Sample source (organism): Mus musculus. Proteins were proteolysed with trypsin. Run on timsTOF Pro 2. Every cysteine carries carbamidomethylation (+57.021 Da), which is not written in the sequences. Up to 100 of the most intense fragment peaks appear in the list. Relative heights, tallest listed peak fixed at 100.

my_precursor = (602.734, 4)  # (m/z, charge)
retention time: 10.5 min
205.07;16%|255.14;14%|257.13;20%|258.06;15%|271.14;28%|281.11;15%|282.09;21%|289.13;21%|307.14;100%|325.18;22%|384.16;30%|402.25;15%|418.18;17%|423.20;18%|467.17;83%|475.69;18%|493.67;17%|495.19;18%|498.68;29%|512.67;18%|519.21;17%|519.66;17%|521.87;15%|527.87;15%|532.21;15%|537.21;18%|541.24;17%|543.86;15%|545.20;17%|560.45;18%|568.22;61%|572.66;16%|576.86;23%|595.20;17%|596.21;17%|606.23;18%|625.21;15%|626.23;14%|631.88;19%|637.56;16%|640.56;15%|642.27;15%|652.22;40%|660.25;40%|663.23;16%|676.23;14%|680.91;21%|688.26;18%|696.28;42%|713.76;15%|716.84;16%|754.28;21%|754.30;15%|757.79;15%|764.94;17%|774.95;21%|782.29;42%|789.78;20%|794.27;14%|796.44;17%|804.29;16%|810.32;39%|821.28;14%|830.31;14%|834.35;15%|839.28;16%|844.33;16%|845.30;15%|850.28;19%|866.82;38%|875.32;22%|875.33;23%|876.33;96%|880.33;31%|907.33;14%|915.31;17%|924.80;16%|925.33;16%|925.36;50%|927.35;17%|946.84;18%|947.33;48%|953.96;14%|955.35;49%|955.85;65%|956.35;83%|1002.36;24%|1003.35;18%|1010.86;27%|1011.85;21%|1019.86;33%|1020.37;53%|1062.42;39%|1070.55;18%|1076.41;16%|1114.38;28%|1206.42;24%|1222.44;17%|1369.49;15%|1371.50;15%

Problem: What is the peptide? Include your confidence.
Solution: VGNVECGEGHFCHDNQTCCK (confidence 0.99)

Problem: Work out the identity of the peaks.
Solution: b3 at 271.14, y2 at 307.14, y3 at 467.17, y12^3+ at 521.87, y4 at 568.22, b6-NH3 at 642.27, y5 at 696.28, y12^2+ at 782.29, y6 at 810.32, y14-NH3^2+ at 866.82, y14^2+ at 875.33, y7-H2O at 907.33, y7 at 925.36, y15-NH3^2+ at 946.84, y15^2+ at 955.35, y15^2+ iso1 at 955.85, y15^2+ iso2 at 956.35, y16-H2O^2+ at 1010.86, y16^2+ at 1019.86, y16^2+ iso1 at 1020.37, y8 at 1062.42, y9 at 1222.44, y10 at 1369.49

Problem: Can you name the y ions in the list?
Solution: y2, y3, y4, y5, y6, y7, y8, y9, y10, y12, y14, y15 and y16.

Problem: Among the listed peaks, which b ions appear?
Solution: b3.

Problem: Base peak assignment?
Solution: m/z 307.14 is assigned as y2, that is, the last 2 residues (CK), charge 1+.